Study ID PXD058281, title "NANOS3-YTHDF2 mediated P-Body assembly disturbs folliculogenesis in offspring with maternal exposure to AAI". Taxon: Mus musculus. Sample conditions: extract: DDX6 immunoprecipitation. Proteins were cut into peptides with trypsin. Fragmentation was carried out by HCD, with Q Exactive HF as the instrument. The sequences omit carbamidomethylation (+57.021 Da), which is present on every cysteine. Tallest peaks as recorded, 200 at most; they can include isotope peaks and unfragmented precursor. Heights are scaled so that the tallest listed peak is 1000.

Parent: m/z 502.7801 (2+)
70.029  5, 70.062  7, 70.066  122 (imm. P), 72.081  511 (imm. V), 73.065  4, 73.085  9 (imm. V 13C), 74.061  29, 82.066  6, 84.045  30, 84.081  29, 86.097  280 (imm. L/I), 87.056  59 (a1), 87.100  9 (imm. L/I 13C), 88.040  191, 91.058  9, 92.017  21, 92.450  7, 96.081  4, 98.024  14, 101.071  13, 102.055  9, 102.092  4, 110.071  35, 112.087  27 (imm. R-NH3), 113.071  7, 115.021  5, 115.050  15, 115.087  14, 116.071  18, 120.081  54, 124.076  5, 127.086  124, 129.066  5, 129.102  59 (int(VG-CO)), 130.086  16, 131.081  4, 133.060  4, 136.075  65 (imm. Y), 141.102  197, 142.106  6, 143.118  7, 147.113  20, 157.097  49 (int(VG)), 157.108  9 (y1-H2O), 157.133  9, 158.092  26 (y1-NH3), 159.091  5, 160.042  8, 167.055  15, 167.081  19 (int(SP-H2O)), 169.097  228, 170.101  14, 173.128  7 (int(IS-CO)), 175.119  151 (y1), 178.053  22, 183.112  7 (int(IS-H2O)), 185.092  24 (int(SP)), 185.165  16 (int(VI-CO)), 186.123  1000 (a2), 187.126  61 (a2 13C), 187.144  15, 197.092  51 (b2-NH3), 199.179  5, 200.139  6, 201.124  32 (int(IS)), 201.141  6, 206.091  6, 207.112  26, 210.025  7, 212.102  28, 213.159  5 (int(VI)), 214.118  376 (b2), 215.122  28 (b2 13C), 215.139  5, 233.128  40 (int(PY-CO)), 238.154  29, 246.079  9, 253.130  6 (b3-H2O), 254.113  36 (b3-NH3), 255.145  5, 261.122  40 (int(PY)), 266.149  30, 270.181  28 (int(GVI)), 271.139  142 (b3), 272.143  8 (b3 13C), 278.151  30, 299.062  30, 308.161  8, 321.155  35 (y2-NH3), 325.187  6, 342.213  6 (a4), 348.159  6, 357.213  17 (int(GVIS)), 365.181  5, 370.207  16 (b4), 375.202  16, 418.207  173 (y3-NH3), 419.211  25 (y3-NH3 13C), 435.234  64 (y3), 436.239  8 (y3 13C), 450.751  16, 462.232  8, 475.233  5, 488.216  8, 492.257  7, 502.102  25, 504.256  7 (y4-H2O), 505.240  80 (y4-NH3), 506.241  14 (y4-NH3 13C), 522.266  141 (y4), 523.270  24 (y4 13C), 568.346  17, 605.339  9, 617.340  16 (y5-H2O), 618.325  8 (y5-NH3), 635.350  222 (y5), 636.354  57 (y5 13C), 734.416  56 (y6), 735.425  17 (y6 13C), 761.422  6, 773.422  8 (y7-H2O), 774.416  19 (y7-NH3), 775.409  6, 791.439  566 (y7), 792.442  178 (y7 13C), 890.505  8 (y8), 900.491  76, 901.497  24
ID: NVGVISPYR
Certainty: 0.99
PTMs: none
Calculated monoisotopic mass: 1003.5451 Da
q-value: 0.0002
Species: Mus musculus
Residues the ladder does not order: P7-Y8